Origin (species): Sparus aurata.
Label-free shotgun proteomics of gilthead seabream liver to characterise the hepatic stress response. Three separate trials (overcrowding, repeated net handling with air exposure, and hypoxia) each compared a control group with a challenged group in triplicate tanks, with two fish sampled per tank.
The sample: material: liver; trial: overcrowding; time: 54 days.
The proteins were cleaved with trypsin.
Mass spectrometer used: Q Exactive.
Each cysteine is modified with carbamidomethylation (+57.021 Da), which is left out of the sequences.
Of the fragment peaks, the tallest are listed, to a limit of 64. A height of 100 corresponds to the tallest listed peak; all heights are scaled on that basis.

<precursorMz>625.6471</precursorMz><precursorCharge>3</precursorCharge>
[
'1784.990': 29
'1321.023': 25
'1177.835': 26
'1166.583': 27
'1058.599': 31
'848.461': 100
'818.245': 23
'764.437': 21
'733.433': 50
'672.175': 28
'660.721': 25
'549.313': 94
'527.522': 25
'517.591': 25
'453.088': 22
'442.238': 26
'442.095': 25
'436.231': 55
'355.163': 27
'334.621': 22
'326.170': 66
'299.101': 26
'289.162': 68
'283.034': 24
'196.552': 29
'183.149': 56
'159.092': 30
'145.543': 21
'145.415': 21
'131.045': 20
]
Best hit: WESEEGVPIDAIIFGGR, strong
PTMs: none
Precursor mass error: -0.8 ppm
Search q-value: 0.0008
From protein: phosphoenolpyruvate carboxykinase (GTP) (LOC115570473, A0A671VR66)
Residues: 432-448
Organism: Sparus aurata
Neutral mass: 1873.919 Da
Cleavage: one end was not made by the enzyme
Peak annotations:
848.461	y8
549.313	y5
289.162	y3
326.170	int. PID
436.231	y4
733.433	y7
1058.599	y10
159.092	W immonium